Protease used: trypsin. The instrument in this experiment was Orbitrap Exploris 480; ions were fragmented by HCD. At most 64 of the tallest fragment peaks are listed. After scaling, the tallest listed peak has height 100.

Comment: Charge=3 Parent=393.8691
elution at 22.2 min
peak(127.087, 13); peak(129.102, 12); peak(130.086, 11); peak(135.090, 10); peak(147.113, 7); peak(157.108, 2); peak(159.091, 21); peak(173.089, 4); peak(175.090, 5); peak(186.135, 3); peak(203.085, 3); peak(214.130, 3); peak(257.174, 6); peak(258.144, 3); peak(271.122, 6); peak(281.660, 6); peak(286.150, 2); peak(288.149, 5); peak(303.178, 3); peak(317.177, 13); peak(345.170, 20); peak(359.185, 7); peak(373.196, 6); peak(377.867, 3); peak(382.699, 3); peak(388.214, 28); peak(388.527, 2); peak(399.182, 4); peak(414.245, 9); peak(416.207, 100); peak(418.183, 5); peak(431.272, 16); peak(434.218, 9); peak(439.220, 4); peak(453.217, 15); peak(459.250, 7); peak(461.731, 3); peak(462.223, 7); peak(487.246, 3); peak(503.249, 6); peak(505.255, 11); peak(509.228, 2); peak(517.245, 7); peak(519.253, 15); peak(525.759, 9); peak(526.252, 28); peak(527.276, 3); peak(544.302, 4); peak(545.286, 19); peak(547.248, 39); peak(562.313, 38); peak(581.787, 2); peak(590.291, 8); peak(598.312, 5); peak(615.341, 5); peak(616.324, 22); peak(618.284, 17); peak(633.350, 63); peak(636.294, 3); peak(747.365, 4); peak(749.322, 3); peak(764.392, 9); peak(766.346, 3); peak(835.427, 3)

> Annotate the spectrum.
y(1) +K 147.113; y(3) +RQ 431.272; y(4) +M 562.313; y(4) 2+ 281.660; y(5) +A 633.350; y(5) 2+ 317.177; y(6) +M 764.392; y(6) 2+ 382.699; y(7) +A 835.427; b(1) +(cam)-R 214.130; b(2) +M 345.170; b(2) 2+ 173.089; b(3) +A 416.207; b(4) +M 547.248; b(5) +A 618.284; b(6) +M 749.322; b(7) 2+ +R 453.217; b(8) 2+ +Q 517.245; y(1)-H2O 129.102; y(1)-NH3 130.086; y(2)-NH3 258.144; y(3)-NH3 414.245; y(4)-H2O 544.302; y(4)-NH3 545.286; y(5)-NH3 616.324; y(6)-NH3 747.365; b(3)-NH3 399.182; a(1) 186.135; a(3) 388.214; a(4) 519.253; a(5) 590.291; int. MA-CO 175.090; int. MA 203.085; int. MR 288.149; int. AMR 359.185; int. AMRQ 487.246

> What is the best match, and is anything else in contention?
(cam)-RMAMAMRQK
Probability: 90%
Other possibilities: none in contention

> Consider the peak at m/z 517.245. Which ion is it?
The peak at m/z 517.245 belongs to b(8) 2+, i.e. the first 8 residues (RMAMAMRQ), charge 2+.